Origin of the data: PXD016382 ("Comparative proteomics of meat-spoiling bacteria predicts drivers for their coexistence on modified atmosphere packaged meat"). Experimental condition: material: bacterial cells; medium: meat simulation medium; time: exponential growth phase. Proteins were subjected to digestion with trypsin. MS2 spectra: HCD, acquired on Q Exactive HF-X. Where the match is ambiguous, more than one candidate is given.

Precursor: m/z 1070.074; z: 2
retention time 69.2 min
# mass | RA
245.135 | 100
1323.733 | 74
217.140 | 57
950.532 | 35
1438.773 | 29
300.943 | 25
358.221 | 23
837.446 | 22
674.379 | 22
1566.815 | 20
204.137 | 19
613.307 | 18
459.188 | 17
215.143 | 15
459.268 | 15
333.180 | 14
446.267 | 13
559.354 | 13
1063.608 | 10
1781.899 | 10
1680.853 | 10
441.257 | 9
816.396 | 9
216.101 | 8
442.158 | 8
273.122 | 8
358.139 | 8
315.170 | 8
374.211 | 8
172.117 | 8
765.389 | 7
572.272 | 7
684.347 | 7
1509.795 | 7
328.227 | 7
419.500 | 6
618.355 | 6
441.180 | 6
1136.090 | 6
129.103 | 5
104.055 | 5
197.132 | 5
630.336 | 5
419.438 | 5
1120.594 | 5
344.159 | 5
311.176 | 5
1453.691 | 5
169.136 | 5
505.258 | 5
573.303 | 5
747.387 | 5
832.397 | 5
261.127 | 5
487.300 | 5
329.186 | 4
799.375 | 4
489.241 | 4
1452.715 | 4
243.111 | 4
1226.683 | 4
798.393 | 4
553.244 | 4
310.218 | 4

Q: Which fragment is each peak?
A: y2 at 204.137 | y3 at 333.180 | y4 at 446.267 | y5 at 559.354 | y6 at 674.379 | y7 at 837.446 | y8 at 950.532 | y9 at 1063.608 | y10 at 1226.683 | y11 at 1323.733 | y12 at 1438.773 | y13 at 1509.795 | y14 at 1566.815 | y15 at 1680.853 | y16 at 1781.899 | b2 at 245.135 | b3 at 358.221 | b4 at 459.268 | b5 at 573.303 | b6 at 630.336 | b8 at 816.396 | y1-H2O at 129.103 | y3-H2O at 315.170 | b4-H2O at 441.257 | b6-NH3 at 613.307 | b7-NH3 at 684.347 | b8-H2O at 798.393 | b8-NH3 at 799.375 | a2 at 217.140 | int IT-H2O at 197.132 | int IT at 215.143 | int TN at 216.101 | int NGA at 243.111 | int PY at 261.127 | int TNG at 273.122 | int LIT-H2O at 310.218 | int ITN-H2O at 311.176 | int LIT at 328.227 | int ITN at 329.186 | int TNGA at 344.159 | int NGAD at 358.139 | int PYI at 374.211 | int PYIL at 487.300 | int DPYI at 489.241 | int PYILYD at 765.389 | Imm-M at 104.055

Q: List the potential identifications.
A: MLITNGADPYILYDLLEGK - almost certain

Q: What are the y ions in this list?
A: y2, y3, y4, y5, y6, y7, y8, y9, y10, y11, y12, y13, y14, y15 and y16.